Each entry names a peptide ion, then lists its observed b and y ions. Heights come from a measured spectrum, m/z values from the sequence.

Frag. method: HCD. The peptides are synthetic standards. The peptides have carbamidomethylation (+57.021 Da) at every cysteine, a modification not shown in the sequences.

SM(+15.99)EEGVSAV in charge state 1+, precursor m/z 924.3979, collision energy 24
235.075 5 b2
276.155 2 y3
364.117 9 b3
432.245 5 y5
493.160 26 b4
550.181 16 b5
561.288 9 y6
649.250 100 b6
690.330 7 y7
736.282 43 b7
807.319 55 b8

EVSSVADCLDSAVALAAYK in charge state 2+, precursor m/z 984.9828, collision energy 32
147.113 71 y1
229.118 70 b2
310.176 49 y2
316.150 25 b3
381.213 61 y3
403.182 49 b4
452.250 100 y4
565.334 36 y5
636.372 93 y6
893.509 69 y9
1008.536 83 y10
1121.620 47 y11
1281.651 47 y12
1396.678 69 y13
1467.715 83 y14

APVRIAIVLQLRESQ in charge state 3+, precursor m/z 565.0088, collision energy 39
147.076 48 y1
169.097 5 b2
234.108 7 y2
269.179 10 b5 2+
304.698 14 b6 2+
361.240 4 b7 2+
424.267 11 b4
519.252 22 y4
537.351 16 b5
608.388 67 b6
632.336 66 y5
665.938 6 b12 2+
721.472 100 b7
760.395 76 y6
762.965 4 y13 2+
811.491 5 y14 2+
820.540 61 b8
873.479 56 y7
933.624 7 b9
972.547 8 y8
1061.683 4 b10

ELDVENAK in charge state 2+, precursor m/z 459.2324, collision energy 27
147.113 8 y1
218.150 10 y2
243.134 8 b2
280.656 3 y5 2+
332.193 24 y3
338.169 7 y6 2+
358.161 4 b3
394.711 4 y7 2+
461.235 100 y4
560.304 30 y5
675.331 81 y6
788.415 4 y7

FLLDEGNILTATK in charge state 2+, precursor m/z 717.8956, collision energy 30
147.113 24 y1
248.160 9 y2
261.160 100 b2
319.198 9 y3
420.245 29 y4
489.271 5 b4
533.329 28 y5
646.413 7 y6
760.456 7 y7
817.478 30 y8
946.520 32 y9
1061.547 73 y10
1174.631 78 y11

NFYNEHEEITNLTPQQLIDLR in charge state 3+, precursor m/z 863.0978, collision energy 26
175.119 5 y1
262.119 4 b2
288.203 21 y2
403.230 5 y3
491.788 36 y8 2+
516.314 3 y4
542.311 7 y9 2+
629.398 4 y5
639.275 7 b10 2+
696.297 9 b11 2+
752.839 18 b12 2+
757.457 8 y6
803.363 18 b13 2+
885.515 5 y7
982.568 100 y8
1063.412 5 b8
1083.616 23 y9
1176.496 12 b9
1196.700 5 y10
1277.543 7 b10
1391.586 8 b11
1504.670 6 b12
1605.718 10 b13

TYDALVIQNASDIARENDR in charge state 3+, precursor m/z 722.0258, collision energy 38
175.119 100 y1
265.118 38 b2
380.145 72 b3
404.189 7 y3
437.230 49 y7 2+
451.182 19 b4
494.744 7 y8 2+
533.231 6 y4
538.260 5 y9 2+
630.800 18 y11 2+
694.829 16 y12 2+
751.371 71 y13 2+
800.906 67 y14 2+
857.448 44 y15 2+
873.454 16 y7
892.966 26 y16 2+
950.480 49 y17 2+

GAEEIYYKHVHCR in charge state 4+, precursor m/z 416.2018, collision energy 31
129.066 32 b2
175.119 13 y1
236.608 10 y3 2+
258.108 2 b3
286.142 8 y4 2+
333.836 2 y7 3+
335.150 16 y2
354.672 39 y5 2+
387.151 2 b4
388.191 22 y8 3+
418.719 37 y6 2+
425.885 11 y9 3+
468.900 2 y10 3+
472.209 49 y3
500.251 68 y7 2+
511.914 1 y11 3+
571.277 42 y4
581.782 100 y8 2+
638.324 31 y9 2+
702.846 7 y10 2+
708.336 53 y5
836.431 11 y6
999.494 4 y7
1162.557 1 y8

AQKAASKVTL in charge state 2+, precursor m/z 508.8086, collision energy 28
132.102 11 y1
200.103 84 b2
233.150 86 y2
328.198 10 b3
332.218 4 y3
343.203 5 b7 2+
392.737 13 b8 2+
399.235 36 b4
409.261 75 y8 2+
443.261 21 b9 2+
460.313 10 y4
470.272 16 b5
473.290 7 y9 2+
547.345 19 y5
557.304 10 b6
618.382 35 y6
685.399 23 b7
689.419 72 y7
784.468 42 b8
817.514 100 y8
885.515 4 b9

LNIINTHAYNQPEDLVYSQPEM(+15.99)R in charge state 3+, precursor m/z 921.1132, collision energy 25
175.119 4 y1
228.134 21 b2
322.154 4 y2
341.218 16 b3
382.174 2 y6 2+
451.197 1 y3
454.302 4 b4
463.705 5 y7 2+
513.240 3 y8 2+
548.250 69 y4
577.801 3 b10 2+
641.831 11 b11 2+
676.308 17 y5
690.357 2 b12 2+
740.343 22 y12 2+
754.878 4 b13 2+
763.340 49 y6
804.372 13 y13 2+
806.452 3 b7
812.392 55 b14 2+
868.934 26 b15 2+
877.489 5 b8
918.468 13 b16 2+
926.404 100 y7
1000.000 3 b17 2+
1025.472 32 y8
1040.552 12 b9
1043.516 3 b18 2+
1138.556 9 y9
1154.595 11 b10
1211.061 4 y20 2+
1253.583 6 y10
1267.603 3 y21 2+
1282.654 49 b11
1382.626 4 y11
1479.678 10 y12
1623.776 3 b14
1736.860 2 b15

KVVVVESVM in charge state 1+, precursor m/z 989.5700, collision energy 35
150.058 5 y1
228.171 16 b2
249.127 5 y2
327.239 62 b3
426.307 100 b4
525.376 55 b5
654.419 35 b6
741.451 43 b7
840.519 24 b8